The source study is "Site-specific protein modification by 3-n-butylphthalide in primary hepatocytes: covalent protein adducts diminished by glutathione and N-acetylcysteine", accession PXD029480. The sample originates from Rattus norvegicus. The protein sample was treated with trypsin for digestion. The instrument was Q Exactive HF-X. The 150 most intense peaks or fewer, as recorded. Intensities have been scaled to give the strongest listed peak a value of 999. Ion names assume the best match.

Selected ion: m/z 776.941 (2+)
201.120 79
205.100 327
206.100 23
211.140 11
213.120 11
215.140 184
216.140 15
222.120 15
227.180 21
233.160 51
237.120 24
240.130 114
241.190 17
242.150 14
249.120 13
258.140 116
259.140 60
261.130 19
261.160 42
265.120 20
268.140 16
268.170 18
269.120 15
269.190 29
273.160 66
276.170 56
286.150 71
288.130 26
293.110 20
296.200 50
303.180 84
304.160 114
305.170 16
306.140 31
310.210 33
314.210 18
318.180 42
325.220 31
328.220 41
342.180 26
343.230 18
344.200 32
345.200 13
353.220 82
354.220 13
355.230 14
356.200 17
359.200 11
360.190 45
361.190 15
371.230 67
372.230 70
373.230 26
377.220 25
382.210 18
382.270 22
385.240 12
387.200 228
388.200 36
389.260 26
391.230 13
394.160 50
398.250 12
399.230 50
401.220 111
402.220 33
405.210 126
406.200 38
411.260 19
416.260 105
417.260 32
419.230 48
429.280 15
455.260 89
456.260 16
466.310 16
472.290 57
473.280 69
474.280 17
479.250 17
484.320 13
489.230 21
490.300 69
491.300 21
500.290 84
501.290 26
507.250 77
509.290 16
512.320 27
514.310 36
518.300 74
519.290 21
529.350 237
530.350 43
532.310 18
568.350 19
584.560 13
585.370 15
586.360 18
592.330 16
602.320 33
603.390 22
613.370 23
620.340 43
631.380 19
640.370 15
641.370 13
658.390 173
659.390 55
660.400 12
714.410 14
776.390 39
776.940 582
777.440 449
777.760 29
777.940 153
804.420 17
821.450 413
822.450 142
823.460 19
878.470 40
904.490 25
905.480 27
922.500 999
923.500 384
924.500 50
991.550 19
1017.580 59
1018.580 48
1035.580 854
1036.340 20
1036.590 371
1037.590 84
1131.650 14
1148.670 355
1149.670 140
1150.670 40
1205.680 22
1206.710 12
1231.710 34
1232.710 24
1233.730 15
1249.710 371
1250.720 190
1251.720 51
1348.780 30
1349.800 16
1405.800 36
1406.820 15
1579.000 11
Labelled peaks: 303.18: y2; 416.26: y3; 529.35: y4; 658.39: y5; 821.45: y6; 922.50: y7; 1035.58: y8; 1148.67: y9; 1249.71: y10; 1348.78: y11; 1405.80: y12; 205.10: b2; 304.16: b3; 405.21: b4; 518.30: b5; 631.38: b6; 398.25: y3-H2O; 399.23: y3-NH3; 512.32: y4-NH3; 640.37: y5-H2O; 804.42: y6-NH3; 904.49: y7-H2O; 905.48: y7-NH3; 1017.58: y8-H2O; 509.29: y8-H2O++; 1131.65: y9-NH3; 1231.71: y10-H2O; 286.15: b3-H2O; 387.20: b4-H2O; 500.29: b5-H2O; 613.37: b6-H2O; 714.41: b7-H2O; 276.17: a3; 377.22: a4; 490.30: a5; 776.94: prec++; 215.14: internal TL; 242.15: internal LQ; 265.12: internal TY; 293.11: internal YE; 310.21: internal TLL-H2O; 328.22: internal TLL; 371.23: internal GVTL; 394.16: internal TYE; 388.20: b4-H2O 13C; 417.26: y3 13C; 491.30: a5 13C; 501.29: b5-H2O 13C; 530.35: y4 13C; 641.37: y5-H2O 13C; 659.39: y5 13C; 777.44: prec++ 13C; 777.94: prec++ 13C2; 822.45: y6 13C; 823.46: y6 13C2; 923.50: y7 13C; 924.50: y7 13C2; 1018.58: y8-H2O 13C; 1036.59: y8 13C; 1037.59: y8 13C2; 1149.67: y9 13C; 1150.67: y9 13C2; 1232.71: y10-H2O 13C; 1250.72: y10 13C; 1251.72: y10 13C2
Interpretation: FGVTLLTYELLQR
Confidence: 99%
Cleavages seen: 11 of 12; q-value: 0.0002; Protein match: Electrogenic aspartate/glutamate antiporter SLC25A13, mitochondrial (Slc25a13, F1LZW6); Location: 594-606; Species: Rattus norvegicus; Order taken from the database: Q12-R13